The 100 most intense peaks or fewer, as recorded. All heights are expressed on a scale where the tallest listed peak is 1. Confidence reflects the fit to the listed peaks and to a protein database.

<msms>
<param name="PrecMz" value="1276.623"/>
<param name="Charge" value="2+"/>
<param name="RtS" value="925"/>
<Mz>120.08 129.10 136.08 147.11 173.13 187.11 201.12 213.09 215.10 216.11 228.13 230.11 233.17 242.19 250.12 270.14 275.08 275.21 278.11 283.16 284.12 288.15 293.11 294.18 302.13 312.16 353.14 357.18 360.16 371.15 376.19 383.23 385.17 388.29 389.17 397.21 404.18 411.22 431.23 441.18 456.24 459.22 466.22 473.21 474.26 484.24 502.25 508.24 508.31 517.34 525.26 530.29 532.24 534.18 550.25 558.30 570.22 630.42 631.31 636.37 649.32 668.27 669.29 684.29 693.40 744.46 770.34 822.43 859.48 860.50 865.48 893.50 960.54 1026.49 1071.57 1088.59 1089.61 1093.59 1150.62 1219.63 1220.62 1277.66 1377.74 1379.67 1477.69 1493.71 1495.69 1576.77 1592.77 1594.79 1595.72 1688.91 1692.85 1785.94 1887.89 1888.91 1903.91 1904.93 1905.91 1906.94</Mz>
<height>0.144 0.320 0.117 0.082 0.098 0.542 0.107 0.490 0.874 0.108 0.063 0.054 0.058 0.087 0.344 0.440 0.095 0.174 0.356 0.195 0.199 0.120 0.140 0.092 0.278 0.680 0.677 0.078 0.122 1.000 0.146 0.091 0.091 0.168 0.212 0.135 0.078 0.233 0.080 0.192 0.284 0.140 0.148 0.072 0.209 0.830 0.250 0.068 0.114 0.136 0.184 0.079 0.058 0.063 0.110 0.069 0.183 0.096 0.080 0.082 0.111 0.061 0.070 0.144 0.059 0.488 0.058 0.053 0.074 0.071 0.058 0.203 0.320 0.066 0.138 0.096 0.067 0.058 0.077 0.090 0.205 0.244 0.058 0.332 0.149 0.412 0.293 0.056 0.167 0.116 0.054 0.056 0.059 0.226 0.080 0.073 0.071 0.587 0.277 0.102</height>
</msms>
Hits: {"DVSSLFPDVVNC[Carbamidomethyl]MQTDNLELKK": "99%"}
Modifications: carbamidomethylation on C12 | Intensity explained: 59% | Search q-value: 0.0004 | Observed mass: 2551.231 Da
Explained peaks:
147.11,y1 +K
275.21,y2 +K
388.29,y3 +L
517.34,y4 +E
630.42,y5 +L
744.46,y6 +N
859.48,y7 +D
960.54,y8 +T
1088.59,y9 +Q
1219.63,y10 +M
1379.67,y11 +C[Carbamidomethyl]
1493.71,y12 +N
1592.77,y13 +V
1903.91,y16 +PDV
215.10,b2 +DV
302.13,b3 +S
389.17,b4 +S
502.25,b5 +L
649.32,b6 +F
129.10,y1-H2O
1071.57,y9-NH3
284.12,b3-H2O
371.15,b4-H2O
484.24,b5-H2O
631.31,b6-H2O
187.11,a2
474.26,a5
173.13,int. SL-CO
201.12,int. SL
213.09,int. PD
228.13,int. NL
230.11,int. QT
242.19,int. LK
270.14,int. SSL-H2O
275.08,int. NC[Carbamidomethyl]
288.15,int. SSL
312.16,int. PDV
357.18,int. NLE
360.16,int. FPD
411.22,int. PDVV
459.22,int. FPDV
525.26,int. PDVVN
534.18,int. NC[Carbamidomethyl]MQ
120.08,immonium F
216.11,b2 isotope

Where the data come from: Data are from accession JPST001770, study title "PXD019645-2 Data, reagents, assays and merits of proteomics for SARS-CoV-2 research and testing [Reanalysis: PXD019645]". Cleaved with trypsin. Spectra from Orbitrap Fusion Lumos.